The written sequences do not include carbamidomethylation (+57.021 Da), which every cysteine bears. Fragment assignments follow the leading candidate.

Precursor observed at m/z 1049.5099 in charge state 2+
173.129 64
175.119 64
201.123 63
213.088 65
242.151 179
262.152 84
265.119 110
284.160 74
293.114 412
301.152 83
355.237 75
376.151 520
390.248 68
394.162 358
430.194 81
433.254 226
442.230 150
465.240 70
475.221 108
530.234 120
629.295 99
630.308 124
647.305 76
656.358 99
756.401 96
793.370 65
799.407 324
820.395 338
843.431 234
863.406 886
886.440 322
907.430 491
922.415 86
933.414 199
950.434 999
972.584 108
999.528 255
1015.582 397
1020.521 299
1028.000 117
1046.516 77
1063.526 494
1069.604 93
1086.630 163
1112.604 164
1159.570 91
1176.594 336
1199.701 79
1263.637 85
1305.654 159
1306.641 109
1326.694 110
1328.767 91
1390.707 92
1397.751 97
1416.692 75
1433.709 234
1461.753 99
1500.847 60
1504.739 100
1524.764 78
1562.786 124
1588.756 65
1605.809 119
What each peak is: [(173.129, "int. TV-CO"), (175.119, "y1"), (201.123, "int. TV"), (262.152, "y2"), (265.119, "a2"), (293.114, "b2"), (301.152, "int. TAQ"), (376.151, "b3-H2O"), (394.162, "b3"), (430.194, "int. TAQE"), (433.254, "y3"), (442.230, "int. AQEL"), (475.221, "b4-H2O"), (647.305, "b6-H2O"), (793.370, "b7"), (799.407, "y7-CH4SO"), (863.406, "y7"), (886.440, "y8-CH4SO"), (922.415, "b8"), (933.414, "y8-NH3"), (950.434, "y8"), (999.528, "y9-CH4SO"), (1063.526, "y9"), (1112.604, "y10-CH4SO"), (1159.570, "y10-NH3"), (1176.594, "y10"), (1305.654, "y11"), (1416.692, "y12-NH3"), (1433.709, "y12"), (1504.739, "y13"), (1588.756, "y14-NH3"), (1605.809, "y14")]
Best candidate: YETVTAQELLSPM[+15.9949]ADK[+43.0058]SR
Reliability: very likely, 85%
Alternatives: something else [long shot, 15%]
Monoisotopic mass: 2097.0048 Da | Mass error: +0.2 ppm | Explained intensity: 63% | Measured neutral mass: 2097.005 Da | Order not fixed by the main ion series: Y1-E2, P12-D15

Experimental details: This one is from Enterobacter cloacae. Protein cleavage by trypsin. Instrument | Q Exactive Plus. Processing: isotope clusters collapsed and converted to charge 1; other peaks left as measured.